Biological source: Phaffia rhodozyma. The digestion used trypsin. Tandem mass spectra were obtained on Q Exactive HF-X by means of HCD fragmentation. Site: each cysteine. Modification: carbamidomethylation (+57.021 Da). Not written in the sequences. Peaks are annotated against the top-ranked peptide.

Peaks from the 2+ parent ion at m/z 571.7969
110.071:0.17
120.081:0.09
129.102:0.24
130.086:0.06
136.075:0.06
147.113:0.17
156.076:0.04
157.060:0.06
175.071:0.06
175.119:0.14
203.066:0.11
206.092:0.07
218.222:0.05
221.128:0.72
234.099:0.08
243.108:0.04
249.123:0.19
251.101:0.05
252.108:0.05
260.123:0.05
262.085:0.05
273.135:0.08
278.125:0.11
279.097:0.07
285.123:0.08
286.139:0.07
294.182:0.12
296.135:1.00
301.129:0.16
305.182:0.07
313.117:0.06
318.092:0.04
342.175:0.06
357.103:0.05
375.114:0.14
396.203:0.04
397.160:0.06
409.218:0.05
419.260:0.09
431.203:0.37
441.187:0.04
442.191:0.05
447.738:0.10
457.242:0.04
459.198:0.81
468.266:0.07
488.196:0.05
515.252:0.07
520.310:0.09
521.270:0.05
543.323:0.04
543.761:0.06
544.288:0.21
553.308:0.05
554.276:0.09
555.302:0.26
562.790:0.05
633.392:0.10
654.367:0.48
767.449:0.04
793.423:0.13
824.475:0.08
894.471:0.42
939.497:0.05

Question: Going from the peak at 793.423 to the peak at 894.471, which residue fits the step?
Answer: That is a gap of 101.048, so it matches threonine (T) (residue mass 101.048).

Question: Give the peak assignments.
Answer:
147.11: y1 +K
419.26: y4 +GSK
520.31: y5 +T
633.39: y6 +L
793.42: y7 +C
894.47: y8 +T
447.74: y8(2+)
521.27: y9(2+) +F
249.12: b2 +TF
129.10: y1-H2O
130.09: y1-NH3
221.13: a2
562.79: precursor-H2O(2+)
120.08: imm F

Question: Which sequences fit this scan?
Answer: TFTCLTGSKK [near certain, 99%]

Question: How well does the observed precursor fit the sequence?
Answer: m/z calculated: 571.7973. Resulting error: -0.8 ppm.

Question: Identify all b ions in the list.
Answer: b2.